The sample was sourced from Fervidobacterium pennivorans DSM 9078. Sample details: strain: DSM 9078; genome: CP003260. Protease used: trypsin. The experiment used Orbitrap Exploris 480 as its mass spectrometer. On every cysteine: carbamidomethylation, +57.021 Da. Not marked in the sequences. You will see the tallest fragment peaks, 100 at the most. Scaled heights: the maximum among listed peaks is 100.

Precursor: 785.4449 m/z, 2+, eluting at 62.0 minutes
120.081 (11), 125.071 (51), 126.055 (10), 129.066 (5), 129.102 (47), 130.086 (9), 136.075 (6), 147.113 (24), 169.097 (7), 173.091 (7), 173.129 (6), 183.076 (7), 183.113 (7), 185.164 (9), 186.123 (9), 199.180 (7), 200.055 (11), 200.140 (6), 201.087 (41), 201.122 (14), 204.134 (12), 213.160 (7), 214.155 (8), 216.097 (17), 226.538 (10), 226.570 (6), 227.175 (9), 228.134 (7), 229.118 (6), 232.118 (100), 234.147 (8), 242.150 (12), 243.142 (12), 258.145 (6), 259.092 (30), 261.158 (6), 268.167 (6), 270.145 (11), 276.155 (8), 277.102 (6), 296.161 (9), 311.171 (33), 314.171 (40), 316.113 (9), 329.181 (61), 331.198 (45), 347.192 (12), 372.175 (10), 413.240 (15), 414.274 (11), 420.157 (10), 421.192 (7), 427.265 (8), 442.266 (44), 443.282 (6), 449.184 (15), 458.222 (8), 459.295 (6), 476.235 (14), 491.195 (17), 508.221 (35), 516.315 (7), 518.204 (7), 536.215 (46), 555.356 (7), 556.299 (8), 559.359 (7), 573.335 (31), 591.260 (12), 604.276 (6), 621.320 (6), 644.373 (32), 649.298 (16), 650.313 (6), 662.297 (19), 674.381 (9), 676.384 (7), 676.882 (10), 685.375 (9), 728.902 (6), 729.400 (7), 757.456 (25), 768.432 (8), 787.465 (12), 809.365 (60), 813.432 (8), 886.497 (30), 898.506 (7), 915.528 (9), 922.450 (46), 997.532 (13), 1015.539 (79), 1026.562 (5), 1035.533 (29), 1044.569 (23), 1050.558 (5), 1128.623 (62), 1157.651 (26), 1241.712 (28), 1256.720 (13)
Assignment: LSQLIEELAGGKPSK
Posterior probability: 99%
PTMs: none
Chemical formula: C69H120N18O23
Organism: Fervidobacterium pennivorans
Measured neutral mass: 1568.875 Da
Fragment matches:
y1-H2O: 129.102
y1-NH3: 130.086
y1: 147.113
a2: 173.129
b2-H2O: 183.113
b2: 201.122
y2: 234.147
internal LAG: 242.150
b3-H2O: 311.171
y3-NH3: 314.171
b3: 329.181
y3: 331.198
internal IEE: 372.175
a4: 414.274
b4: 442.266
y4: 459.295
y5: 516.315
b5: 555.356
y6: 573.335
y7: 644.373
y13-H2O 2+: 676.384
y13-NH3 2+: 676.882
y14 2+: 728.902
y14 2+ 13C: 729.400
y8: 757.456
b7: 813.432
y9: 886.497
y10-H2O: 997.532
y10: 1015.539
y11: 1128.623
y12: 1241.712
Likely interfering peptide: EAIVIEQIDNKLGK, charge 2, m/z 785.45; its peaks: b2 201.087, y2 204.134, b4 413.240, y5 559.359, y6 674.381, y7 787.465, y8 915.528, y9 1044.569, y10 1157.651, y11 1256.720